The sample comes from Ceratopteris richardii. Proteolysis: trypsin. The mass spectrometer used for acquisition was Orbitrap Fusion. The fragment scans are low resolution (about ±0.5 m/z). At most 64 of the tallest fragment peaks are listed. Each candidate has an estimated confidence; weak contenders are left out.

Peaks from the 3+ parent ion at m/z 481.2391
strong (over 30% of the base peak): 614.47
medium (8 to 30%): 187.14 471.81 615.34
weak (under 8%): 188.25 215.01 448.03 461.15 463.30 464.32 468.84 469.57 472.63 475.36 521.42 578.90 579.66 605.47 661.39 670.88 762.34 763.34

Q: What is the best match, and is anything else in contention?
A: TLADDRPDSPAQR (0.99)

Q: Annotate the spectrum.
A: 521.42 (y9(2+)), 578.90 (y10(2+)), 614.47 (y11(2+)), 670.88 (y12(2+)), 215.01 (b2), 187.14 (a2), 475.36 (precursor-H2O(3+))

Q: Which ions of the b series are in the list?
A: b2.

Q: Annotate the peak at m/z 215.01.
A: m/z 215.01 = b2; the first 2 residues (TL), charge 1+.

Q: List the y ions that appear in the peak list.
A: y9, y10, y11 and y12.

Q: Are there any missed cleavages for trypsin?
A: No missed cleavages.